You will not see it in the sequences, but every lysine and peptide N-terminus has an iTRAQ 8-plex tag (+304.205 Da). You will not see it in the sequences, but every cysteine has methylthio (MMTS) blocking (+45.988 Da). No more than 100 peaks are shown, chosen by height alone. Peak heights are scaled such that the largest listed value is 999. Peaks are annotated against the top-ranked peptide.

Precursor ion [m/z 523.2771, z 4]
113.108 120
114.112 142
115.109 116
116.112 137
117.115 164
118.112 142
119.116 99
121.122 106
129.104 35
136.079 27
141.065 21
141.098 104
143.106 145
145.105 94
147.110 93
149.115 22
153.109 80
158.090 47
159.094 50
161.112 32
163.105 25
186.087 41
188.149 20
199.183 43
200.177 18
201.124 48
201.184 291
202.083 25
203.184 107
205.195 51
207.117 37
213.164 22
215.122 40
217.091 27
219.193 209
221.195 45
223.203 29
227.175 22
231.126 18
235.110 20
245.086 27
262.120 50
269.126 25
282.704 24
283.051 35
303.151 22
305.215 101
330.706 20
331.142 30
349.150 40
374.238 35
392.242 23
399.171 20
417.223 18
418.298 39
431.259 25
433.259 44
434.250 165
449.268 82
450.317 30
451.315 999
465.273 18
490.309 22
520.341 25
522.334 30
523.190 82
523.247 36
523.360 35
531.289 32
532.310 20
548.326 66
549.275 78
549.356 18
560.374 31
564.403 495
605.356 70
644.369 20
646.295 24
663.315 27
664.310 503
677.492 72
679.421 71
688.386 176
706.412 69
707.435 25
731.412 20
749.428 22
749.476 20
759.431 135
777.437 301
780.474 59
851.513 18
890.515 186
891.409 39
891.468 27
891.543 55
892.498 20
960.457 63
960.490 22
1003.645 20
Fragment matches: 113.108 is reporter ion; 114.112 is reporter ion; 115.109 is reporter ion; 116.112 is reporter ion; 117.115 is reporter ion; 118.112 is reporter ion; 119.116 is reporter ion; 121.122 is reporter ion; 282.704 is y2^2+; 349.150 is int(NSF); 434.250 is b1; 451.315 is y1; 549.275 is b2; 564.403 is y2; 646.295 is b3-H2O; 664.310 is b3; 679.421 is y3; 780.474 is y4; 851.513 is y5; 960.457 is b6-H2O
Sequence: EDDLNSFNATDLK
Conf.: 99%
Elemental formula: C76[13C]14H144N22[15N]2O32; Calculated monoisotopic mass: 2089.0789 Da; Precursor error: +0.2 ppm; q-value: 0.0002; Protein match: Leukotriene A-4 hydrolase (LTA4H, P09960); Organism: Homo sapiens; Neutral mass: 2089.079 Da

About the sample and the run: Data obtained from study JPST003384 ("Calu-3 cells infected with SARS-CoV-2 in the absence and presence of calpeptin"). The specimen is from Homo sapiens. Digestion was done with trypsin. Acquisition was done on TripleTOF 5600.